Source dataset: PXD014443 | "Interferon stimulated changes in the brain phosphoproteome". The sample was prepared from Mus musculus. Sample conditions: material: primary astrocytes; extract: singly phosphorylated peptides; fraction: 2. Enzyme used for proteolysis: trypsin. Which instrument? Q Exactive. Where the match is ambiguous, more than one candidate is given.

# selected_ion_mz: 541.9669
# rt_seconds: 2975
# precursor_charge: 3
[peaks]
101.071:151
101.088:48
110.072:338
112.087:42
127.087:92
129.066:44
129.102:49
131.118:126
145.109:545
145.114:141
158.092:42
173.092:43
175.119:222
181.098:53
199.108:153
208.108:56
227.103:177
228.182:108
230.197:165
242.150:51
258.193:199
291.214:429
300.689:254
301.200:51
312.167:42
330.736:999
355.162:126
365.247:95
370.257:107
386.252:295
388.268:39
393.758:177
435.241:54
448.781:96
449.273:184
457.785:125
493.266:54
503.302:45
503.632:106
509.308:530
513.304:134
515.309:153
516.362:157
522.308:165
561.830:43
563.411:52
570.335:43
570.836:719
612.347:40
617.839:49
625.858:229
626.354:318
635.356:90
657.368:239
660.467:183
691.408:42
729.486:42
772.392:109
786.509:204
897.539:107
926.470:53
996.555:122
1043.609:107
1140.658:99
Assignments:
- 101.071: immonium Q
- 145.109: intact tag
- 199.108: int PE-CO
- 227.103: int PE
- 230.197: a_1
- 258.193: b_1
- 291.214: y_1
- 330.736: y_3++
- 355.162: int QPE
- 365.247: y_4-H3PO4++
- 370.257: int PK(+144.10)
- 386.252: b_2
- 393.758: y_5-H3PO4++
- 457.785: y_6-H3PO4++
- 509.308: p-H3PO4+++
- 522.308: y_7-H3PO4++
- 563.411: y_2
- 570.836: y_8-H3PO4++
- 612.347: b_4
- 660.467: y_3
- 729.486: y_4-H3PO4
- 786.509: y_5-H3PO4
- 1043.609: y_7-H3PO4
- 1140.658: y_8-H3PO4
Call: (+144.10)-LQPEQGS(+79.97)PK(+144.10)K(+144.10)
Confidence: near certain, 99%
Modifications: an iTRAQ 4-plex tag on the N-terminus, phosphorylation on S7, an iTRAQ 4-plex tag on K9 and an iTRAQ 4-plex tag on K10 | Molecular formula: C60[13C]9H119N17[15N]3O22P | Calculated mass: 1622.8758 Da | Precursor mass error: +1.9 ppm | From protein: Apoptotic chromatin condensation inducer in the nucleus (Acin1, Q9JIX8) | Residues: 723-732 | Taxon: Mus musculus | Precursor neutral mass: 1622.879 Da